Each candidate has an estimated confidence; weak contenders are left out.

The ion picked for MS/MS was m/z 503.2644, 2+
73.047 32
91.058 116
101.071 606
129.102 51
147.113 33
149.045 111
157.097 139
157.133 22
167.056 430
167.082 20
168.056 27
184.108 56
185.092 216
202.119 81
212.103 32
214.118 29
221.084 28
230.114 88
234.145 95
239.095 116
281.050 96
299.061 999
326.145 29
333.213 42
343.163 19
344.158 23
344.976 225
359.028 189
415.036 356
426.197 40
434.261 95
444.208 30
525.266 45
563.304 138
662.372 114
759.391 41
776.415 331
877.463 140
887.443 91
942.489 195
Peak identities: 101.071 a(1) | 129.102 y(1)-H2O | 147.113 y(1) | 202.119 a(2) | 212.103 b(2)-H2O | 230.114 b(2) | 234.145 y(2) | 326.145 b(3)-H2O | 333.213 y(3) | 343.163 int(NVE) | 344.158 b(3) | 426.197 b(4)-NH3 | 434.261 y(4) | 444.208 int(TNVE) | 563.304 y(5) | 662.372 y(6) | 759.391 y(7)-NH3 | 776.415 y(7) | 877.463 y(8)
Likeliest peptide: [+57.0215]-ATNVETVSK
Confidence in the match: 75%

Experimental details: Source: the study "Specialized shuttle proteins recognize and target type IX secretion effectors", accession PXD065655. Taxon: Flavobacterium johnsoniae. Cells cross-linked with DSSO, lysed in DDM, anti-GFP agarose pull-down, short SDS-PAGE stacking, in-gel trypsin digest; nanoLC C18 50 cm, Q Exactive Plus, data-dependent top-10 HCD, label-free quantification. Enzyme used for proteolysis: trypsin. For these measurements the instrument was Q Exactive Plus. The peak lists were processed by MaxQuant, which moves fragments of known charge to their 1+ m/z.